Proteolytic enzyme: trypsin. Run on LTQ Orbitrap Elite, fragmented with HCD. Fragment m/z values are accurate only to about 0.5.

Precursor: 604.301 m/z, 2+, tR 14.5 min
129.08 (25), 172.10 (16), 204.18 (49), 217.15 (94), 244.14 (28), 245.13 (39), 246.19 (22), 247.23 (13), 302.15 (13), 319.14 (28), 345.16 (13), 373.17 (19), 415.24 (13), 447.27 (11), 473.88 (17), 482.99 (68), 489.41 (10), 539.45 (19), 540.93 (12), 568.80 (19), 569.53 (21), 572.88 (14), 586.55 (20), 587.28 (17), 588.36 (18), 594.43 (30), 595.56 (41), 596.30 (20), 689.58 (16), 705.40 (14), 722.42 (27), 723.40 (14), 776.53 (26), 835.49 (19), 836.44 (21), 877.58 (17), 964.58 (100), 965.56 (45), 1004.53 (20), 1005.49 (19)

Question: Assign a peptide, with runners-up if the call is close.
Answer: AGDELQFKDGK
Reliability: 99%

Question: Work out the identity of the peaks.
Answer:
129.08,b2
204.18,y2
244.14,b3
302.15,y3-NH3
319.14,y3
345.16,a4
373.17,b4
447.27,y4
482.99,y8++
568.80,y10++
594.43,y5
595.56,prec-H2O++
596.30,b6-H2O
705.40,y6-NH3
722.42,y6
723.40,y6 M+1
835.49,y7
964.58,y8
965.56,y8 M+1
1004.53,b9

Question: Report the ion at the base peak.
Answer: m/z 964.58 is identified as y8, representing the last 8 residues (ELQFKDGK), charge 1+.

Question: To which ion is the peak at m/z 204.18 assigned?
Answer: The peak at m/z 204.18 is the ion y2, which here means the last 2 residues (GK), charge 1+.